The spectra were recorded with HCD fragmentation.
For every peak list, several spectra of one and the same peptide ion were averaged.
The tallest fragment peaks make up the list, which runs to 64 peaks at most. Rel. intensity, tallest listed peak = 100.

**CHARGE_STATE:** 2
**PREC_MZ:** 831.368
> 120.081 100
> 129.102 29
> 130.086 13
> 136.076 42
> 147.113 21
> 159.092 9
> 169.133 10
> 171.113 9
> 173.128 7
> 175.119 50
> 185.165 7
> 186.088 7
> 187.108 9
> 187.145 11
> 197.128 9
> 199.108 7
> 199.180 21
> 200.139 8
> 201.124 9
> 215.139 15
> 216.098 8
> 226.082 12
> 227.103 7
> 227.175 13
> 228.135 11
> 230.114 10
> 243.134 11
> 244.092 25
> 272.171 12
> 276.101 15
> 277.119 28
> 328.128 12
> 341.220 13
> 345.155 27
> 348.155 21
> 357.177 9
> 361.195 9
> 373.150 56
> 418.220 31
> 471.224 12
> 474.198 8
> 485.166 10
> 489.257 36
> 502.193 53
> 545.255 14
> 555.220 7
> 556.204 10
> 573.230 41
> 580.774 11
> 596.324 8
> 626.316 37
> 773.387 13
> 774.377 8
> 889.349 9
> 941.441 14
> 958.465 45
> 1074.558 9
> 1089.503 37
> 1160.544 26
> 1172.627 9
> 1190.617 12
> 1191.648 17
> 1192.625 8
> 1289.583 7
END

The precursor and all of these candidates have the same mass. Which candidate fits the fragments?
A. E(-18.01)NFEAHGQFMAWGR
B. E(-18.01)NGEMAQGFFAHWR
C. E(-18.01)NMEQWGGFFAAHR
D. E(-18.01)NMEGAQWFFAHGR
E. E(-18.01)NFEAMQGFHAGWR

E(-18.01)NFEAMQGFHAGWR, option E. How many b and y ions does each candidate match? 12 for A, 3 for B, 2 for C, 2 for D and 17 for E.

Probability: 99%
Assigned peaks: imm. F (120.081), b3 (373.150), b4 (502.193), y1 (175.119), y8 (958.465), b5 (573.230), y9 (1089.503), y5 (626.316), y4 (489.257), y3 (418.220), int FE (277.119), a3 (345.155), y10 (1160.544), int FEA (348.155), y9++ (545.255), y8-NH3 (941.441), y6 (773.387), y8-NH3++ (471.224), b2 (226.082), y10++ (580.774), b5-NH3 (556.204), b4-NH3 (485.166), imm. W (159.092), b8 (889.349), y2 (361.195), a4 (474.198), y6 isotope (774.377), b5-H2O (555.220), int QG (186.088), y11 (1289.583)